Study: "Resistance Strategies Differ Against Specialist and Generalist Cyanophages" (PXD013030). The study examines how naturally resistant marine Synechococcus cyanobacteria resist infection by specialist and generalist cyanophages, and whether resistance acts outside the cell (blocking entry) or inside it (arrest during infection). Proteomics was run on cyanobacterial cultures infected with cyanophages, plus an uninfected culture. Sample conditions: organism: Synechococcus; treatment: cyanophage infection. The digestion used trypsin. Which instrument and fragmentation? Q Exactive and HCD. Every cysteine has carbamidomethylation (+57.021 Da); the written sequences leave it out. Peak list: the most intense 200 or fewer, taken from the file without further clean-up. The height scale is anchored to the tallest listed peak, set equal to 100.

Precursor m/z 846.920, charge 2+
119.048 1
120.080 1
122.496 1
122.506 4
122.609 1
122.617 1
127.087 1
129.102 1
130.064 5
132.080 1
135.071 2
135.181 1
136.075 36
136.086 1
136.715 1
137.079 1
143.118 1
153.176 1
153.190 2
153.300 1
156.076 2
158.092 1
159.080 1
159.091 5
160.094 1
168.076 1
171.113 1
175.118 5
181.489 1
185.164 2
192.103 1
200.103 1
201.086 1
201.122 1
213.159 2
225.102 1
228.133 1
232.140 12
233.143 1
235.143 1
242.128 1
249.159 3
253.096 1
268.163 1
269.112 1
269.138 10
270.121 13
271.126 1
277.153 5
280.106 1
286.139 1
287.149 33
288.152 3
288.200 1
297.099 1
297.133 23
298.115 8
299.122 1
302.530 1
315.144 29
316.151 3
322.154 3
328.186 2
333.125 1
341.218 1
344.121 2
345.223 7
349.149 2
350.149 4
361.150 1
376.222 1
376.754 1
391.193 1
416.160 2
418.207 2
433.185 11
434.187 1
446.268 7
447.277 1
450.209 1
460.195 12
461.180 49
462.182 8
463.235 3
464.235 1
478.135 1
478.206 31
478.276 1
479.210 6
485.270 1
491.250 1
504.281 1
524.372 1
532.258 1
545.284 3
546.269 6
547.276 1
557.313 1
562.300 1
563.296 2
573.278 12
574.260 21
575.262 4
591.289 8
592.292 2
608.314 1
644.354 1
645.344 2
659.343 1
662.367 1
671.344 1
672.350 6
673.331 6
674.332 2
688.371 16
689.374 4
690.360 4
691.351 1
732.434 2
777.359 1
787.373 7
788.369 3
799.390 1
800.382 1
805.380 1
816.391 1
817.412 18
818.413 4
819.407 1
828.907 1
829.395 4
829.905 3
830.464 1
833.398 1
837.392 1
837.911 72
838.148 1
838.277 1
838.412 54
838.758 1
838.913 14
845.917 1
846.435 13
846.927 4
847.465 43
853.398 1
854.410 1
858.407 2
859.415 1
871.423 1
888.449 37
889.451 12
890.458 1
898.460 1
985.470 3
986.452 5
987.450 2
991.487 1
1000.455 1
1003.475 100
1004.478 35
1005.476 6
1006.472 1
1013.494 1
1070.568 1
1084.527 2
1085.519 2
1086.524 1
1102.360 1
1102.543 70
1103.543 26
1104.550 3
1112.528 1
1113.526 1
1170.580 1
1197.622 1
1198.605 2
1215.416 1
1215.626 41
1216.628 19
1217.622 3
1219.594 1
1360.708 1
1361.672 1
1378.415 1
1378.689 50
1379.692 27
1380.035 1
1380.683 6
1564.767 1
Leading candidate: QWYLVDAENQTLGR
P(correct): 99%
Next best: none
Modified residues: none
Precursor neutral mass: 1691.825 Da
Stretches of unproven order: N9-Q10
Fragment assignments:
ion	m/z
y1	175.118
y2	232.140
y3	345.223
y4	446.268
y6	688.371
y7	817.412
y8	888.449
y9	1003.475
y10	1102.543
y11	1215.626
y11²⁺	608.314
y12	1378.689
y13	1564.767
b2	315.144
b3	478.206
b4	591.289
b5	690.360
b6	805.380
y1-NH3	158.092
y6-NH3	671.344
y7-NH3	800.382
y8-NH3	871.423
y9-H2O	985.470
y9-NH3	986.452
y10-H2O	1084.527
y10-NH3	1085.519
y11-H2O	1197.622
y11-NH3	1198.605
y12-NH3	1361.672
b2-H2O	297.133
b2-NH3	298.115
b3-H2O	460.195
b3-NH3	461.180
b4-H2O	573.278
b4-NH3	574.260
b5-H2O	672.350
b5-NH3	673.331
b6-H2O	787.373
b7-H2O	858.407
a2	287.149
a3	450.209
a4	563.296
a5	662.367
precursor-H2O²⁺	837.911
LG-CO internal	143.118
LG internal	171.113
LV-CO internal	185.164
AE internal	201.086
LV internal	213.159
YL-CO internal	249.159
YL internal	277.153
VDA internal	286.139
WY-CO internal	322.154
LVD internal	328.186
WY internal	350.149
YLV internal	376.222
YLVD internal	491.250
WYLV internal	562.300
imm(Y)	136.075
imm(W)	159.091
imm(Y) iso1	137.079
imm(W) iso1	160.094
y2 iso1	233.143
a2 iso1	288.152
b3-NH3 iso1	462.182
b3 iso1	479.210
b4-NH3 iso1	575.262
b4 iso1	592.292
b5-NH3 iso1	674.332
y6 iso1	689.374
b6-H2O iso1	788.369
y7 iso1	818.413
precursor-H2O²⁺ iso1	838.412
precursor-H2O²⁺ iso2	838.913
b7-H2O iso1	859.415
y8 iso1	889.451
y8 iso2	890.458
y9-NH3 iso1	987.450
y9 iso1	1004.478
y9 iso2	1005.476
y9 iso3	1006.472
y10-NH3 iso1	1086.524
y10 iso1	1103.543
y10 iso2	1104.550
y11 iso1	1216.628
y11 iso2	1217.622
y12 iso1	1379.692